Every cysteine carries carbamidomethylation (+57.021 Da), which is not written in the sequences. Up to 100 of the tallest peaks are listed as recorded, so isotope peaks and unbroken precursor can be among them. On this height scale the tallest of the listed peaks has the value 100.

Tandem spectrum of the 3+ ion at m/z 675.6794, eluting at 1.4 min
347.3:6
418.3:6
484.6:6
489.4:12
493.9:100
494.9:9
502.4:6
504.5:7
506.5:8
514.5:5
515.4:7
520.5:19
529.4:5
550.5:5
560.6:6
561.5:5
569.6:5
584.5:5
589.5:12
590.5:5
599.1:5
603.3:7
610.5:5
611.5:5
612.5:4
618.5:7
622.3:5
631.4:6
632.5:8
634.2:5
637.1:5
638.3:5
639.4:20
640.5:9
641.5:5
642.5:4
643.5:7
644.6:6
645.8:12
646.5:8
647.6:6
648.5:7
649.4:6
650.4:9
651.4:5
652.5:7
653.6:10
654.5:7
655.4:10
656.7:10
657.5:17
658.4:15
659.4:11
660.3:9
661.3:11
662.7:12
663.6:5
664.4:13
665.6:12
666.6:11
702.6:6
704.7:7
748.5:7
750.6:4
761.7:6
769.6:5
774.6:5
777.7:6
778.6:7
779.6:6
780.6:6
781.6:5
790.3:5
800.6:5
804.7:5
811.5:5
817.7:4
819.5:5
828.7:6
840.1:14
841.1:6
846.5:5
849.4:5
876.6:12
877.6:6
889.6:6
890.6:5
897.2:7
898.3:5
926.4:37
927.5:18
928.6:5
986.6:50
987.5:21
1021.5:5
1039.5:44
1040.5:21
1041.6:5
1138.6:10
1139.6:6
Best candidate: LGPEEITADIPN(deam)VGEAALSK
Confidence in the match: 98%
PTMs: deamidation on N12 | Elemental formula: C88H145N21O33 | Theoretical neutral mass: 2024.0314 Da | Precursor mass error: -7.4 ppm | Matched intensity: 41% | Neutral mass: 2024.016 Da
Fragment annotation: y3 at 347.3, y4 at 418.3, y5 at 489.4, y10^2+ at 493.9, b10^2+ at 520.5, y6 at 618.5, b6 at 639.4, b6 13C at 640.5, y8 at 774.6, b8 at 811.5, b17^2+ at 840.1, y9 at 889.6, b9 at 926.4, b9 13C at 927.5, y10 at 986.6, y10 13C at 987.5, b10 at 1039.5, b10 13C at 1040.5

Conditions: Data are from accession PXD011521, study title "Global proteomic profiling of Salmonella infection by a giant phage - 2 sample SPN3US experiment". Cells pelleted and boiled in SDS buffer; SDS-PAGE with six gel slices per lane; TCEP reduction, iodoacetamide alkylation, trypsin digestion; label-free HPLC-ESI-MS/MS on an LTQ Orbitrap Velos Pro. Digestion protease: trypsin. Mass spectrometer: LTQ Orbitrap Velos. Fragment tolerance: 0.5 m/z.